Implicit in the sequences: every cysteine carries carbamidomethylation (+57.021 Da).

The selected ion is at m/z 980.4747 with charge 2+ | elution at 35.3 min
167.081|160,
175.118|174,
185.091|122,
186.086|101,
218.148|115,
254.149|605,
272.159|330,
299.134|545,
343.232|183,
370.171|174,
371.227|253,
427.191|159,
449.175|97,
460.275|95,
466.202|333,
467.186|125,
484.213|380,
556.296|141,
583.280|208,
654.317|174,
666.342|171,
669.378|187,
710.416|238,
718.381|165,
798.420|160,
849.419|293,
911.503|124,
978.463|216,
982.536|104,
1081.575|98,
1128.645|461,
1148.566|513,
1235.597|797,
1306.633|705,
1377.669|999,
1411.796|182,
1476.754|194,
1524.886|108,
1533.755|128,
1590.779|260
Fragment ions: y1 +R 175.118, y6 718.381, y7 +M 849.419, y8 +E 978.463, y10 +GL 1148.566, y11 +S 1235.597, y12 +A 1306.633, y13 +A 1377.669, y15 +GV 1533.755, y16 +G 1590.779, b2 +[Acetyl]-AA 185.091, b3 +N 299.134, b4 +A 370.171, b5 +G 427.191, b6 +G 484.213, b7 +V 583.280, b8 +A 654.317, b2-18 167.081, b6-18 466.202, b6-17 467.186, internal AN 186.086
Suggested sequence: [Acetyl]-AANAGGVAASGLEMTQNSIR (80%) or none of these (20%)

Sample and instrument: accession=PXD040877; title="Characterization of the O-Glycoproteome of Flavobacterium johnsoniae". Sample source (organism): Flavobacterium johnsoniae UW101. Sample conditions: strain: UW101; material: soluble fraction; extract: SDS-PAGE gel bands, trypsin digest. Digestion: trypsin. Acquisition instrument: Orbitrap Fusion Lumos.